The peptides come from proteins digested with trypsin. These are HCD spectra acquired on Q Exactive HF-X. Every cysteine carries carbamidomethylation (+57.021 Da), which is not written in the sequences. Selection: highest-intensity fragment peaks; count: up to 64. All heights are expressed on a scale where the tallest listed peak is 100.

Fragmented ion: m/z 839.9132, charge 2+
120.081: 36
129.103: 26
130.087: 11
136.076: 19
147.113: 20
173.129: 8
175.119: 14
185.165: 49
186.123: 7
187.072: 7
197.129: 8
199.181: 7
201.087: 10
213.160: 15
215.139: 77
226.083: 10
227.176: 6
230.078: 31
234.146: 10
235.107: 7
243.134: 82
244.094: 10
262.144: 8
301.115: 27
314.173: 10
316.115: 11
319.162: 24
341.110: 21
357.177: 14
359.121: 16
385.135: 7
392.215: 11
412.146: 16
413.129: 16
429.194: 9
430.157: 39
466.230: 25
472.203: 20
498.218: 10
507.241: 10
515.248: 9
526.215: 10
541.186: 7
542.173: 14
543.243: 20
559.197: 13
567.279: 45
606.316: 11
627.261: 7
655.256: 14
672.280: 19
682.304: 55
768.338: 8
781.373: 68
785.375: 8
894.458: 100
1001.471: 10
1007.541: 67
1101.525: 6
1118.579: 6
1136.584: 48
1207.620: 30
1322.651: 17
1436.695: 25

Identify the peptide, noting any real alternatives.
* IENDAEIIVDTFGDK - 0.99

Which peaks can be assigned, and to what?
{"147.113": "y1", "262.144": "y2", "319.162": "y3", "466.230": "y4", "567.279": "y5", "682.304": "y6", "781.373": "y7", "894.458": "y8", "1007.541": "y9", "1136.584": "y10", "1207.620": "y11", "1322.651": "y12", "1436.695": "y13", "243.134": "b2", "357.177": "b3", "472.203": "b4", "543.243": "b5", "672.280": "b6", "785.375": "b7", "129.103": "y1-H2O", "130.087": "y1-NH3", "1118.579": "y10-H2O", "526.215": "b5-NH3", "655.256": "b6-NH3", "768.338": "b7-NH3", "215.139": "a2", "515.248": "a5", "185.165": "internal IV-CO", "187.072": "internal DA", "199.181": "internal II-CO", "201.087": "internal AE", "213.160": "internal IV", "226.083": "internal EN-H2O", "227.176": "internal II", "230.078": "internal ND", "244.094": "internal EN", "301.115": "internal NDA", "314.173": "internal AEI", "316.115": "internal DAE", "341.110": "internal END-H2O", "359.121": "internal END", "430.157": "internal ENDA", "120.081": "imm(F)"}

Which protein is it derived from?
ADF-H domain-containing protein (Esi_0349_0021, D7FYP5), residues 34 to 48.

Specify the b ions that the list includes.
b2, b3, b4, b5, b6 and b7.

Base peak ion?
The peak at m/z 894.458 is assigned to y8, which represents the last 8 residues (IVDTFGDK), charge 1+.

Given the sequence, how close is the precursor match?
Calculated m/z: 839.9121; error: +1.3 ppm.